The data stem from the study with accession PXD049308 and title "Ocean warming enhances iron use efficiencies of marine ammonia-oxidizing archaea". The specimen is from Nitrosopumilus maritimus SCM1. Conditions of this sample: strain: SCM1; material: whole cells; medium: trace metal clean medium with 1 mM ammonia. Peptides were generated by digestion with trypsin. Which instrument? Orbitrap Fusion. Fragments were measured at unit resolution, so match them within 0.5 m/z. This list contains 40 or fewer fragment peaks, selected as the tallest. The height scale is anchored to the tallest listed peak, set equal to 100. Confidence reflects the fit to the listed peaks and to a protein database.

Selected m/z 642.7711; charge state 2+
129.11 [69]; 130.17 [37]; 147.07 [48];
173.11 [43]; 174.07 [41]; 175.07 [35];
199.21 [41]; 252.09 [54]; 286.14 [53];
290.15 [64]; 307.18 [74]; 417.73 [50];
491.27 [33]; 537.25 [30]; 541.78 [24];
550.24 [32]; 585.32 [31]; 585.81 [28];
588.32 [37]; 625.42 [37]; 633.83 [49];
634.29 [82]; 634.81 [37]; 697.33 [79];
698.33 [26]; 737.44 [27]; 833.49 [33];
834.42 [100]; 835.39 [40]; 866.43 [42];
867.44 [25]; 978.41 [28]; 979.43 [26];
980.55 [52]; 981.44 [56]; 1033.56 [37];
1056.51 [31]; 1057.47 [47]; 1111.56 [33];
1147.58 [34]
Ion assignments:
  147.07 y(1) +K
  307.18 y(2) +C[+57.0215]
  550.24 y(4) +NE
  697.33 y(5) +F
  834.42 y(6) +H
  417.73 y(6)^2
  981.44 y(7) +F
  491.27 y(7)^2
  541.78 y(8)^2 +T
  585.32 y(9)^2 +S
  588.32 b(5)
  978.41 b(8) +FNE
  129.11 y(1)-H2O
  286.14 b(3)-H2O
  633.83 p-H2O^2
  698.33 y(5) isotope
  835.39 y(6) isotope
Best hit: DSTFHFNEC[+57.0215]K
Match probability: 99%
Elemental formula: C55H77N15O19S
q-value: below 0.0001
Protein: Uncharacterized protein (Nmar_1195, A9A5T6)
Protein positions: 44-53
Species: Nitrosopumilus maritimus